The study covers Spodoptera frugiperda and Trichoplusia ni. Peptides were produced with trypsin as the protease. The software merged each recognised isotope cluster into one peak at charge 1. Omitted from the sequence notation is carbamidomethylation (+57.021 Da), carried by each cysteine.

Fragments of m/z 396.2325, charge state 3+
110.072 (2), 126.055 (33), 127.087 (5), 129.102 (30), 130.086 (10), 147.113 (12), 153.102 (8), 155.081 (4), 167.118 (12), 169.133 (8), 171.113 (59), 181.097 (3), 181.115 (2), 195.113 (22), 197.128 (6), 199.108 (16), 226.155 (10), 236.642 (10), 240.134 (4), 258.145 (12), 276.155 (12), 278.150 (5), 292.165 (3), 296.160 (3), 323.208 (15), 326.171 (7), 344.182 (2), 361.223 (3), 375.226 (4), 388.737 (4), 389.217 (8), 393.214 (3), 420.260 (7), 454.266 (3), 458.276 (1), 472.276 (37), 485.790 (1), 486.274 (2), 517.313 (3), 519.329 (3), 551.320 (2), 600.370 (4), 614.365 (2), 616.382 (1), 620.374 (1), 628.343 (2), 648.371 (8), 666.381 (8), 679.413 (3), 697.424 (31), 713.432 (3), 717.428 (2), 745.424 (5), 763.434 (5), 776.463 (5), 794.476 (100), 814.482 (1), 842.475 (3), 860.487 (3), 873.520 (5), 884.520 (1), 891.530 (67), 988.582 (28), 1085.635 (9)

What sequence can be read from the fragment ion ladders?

A precursor at m/z 396.2325 with charge 3+ means a neutral mass of 1185.676 Da.

The y-ion series, read from the C-terminus, with a start of 19.018 (water plus a proton):
y1 147.113: +128.095 = K
y2 276.155: +129.042 = E
y3 375.226: +99.071 = V
y4 472.276: +97.050 = P
y5 600.370: +128.094 = K
y6 697.424: +97.054 = P
y7 794.476: +97.052 = P
y8 891.530: +97.054 = P
y9 988.582: +97.052 = P
y10 1085.635: +97.053 = P
Interval from the last y ion to the full peptide (MH+): 101.05 = T

b series, read from the N-terminus, beginning at a proton (1.007):
b2 199.108: +198.101 = a gap (could be P + T, in either order)
b3 296.160: +97.052 = P
b4 393.214: +97.054 = P

TPPPPPKPVEK, calculated mass 1185.676 Da, is the peptide that was matched.

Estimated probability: 0.99
Assignments: 794.476 y7, 891.530 y8, 171.113 a2, 472.276 y4, 697.424 y6, 129.102 y1-H2O, 988.582 y9, 195.113 internal-PP, 199.108 b2, 323.208 internal-PPK, 147.113 y1, 258.145 y2-H2O, 276.155 y2, 167.118 internal-PP-CO, 236.642 y4²⁺, 130.086 y1-NH3, 226.155 internal-PK, 1085.635 y10, 648.371 internal-PPKPVE, 169.133 internal-PV-CO, 389.217 internal-PPPP, 420.260 internal-PPPK, 326.171 internal-PVE, 197.128 internal-PV, 776.463 y7-H2O, 873.520 y8-H2O, 278.150 b3-H2O, 600.370 y5, 375.226 y3, 388.737 y7-H2O²⁺, 292.165 internal-PPP, 296.160 b3, 181.097 b2-H2O, 517.313 internal-PPPPK, 679.413 y6-H2O, 454.266 y4-H2O, 519.329 internal-PPKPV, 393.214 b4, 551.320 internal-PKPVE, 614.365 internal-PPPPPK, 486.274 internal-PPPPP, 616.382 internal-PPPKPV, 485.790 y9-H2O²⁺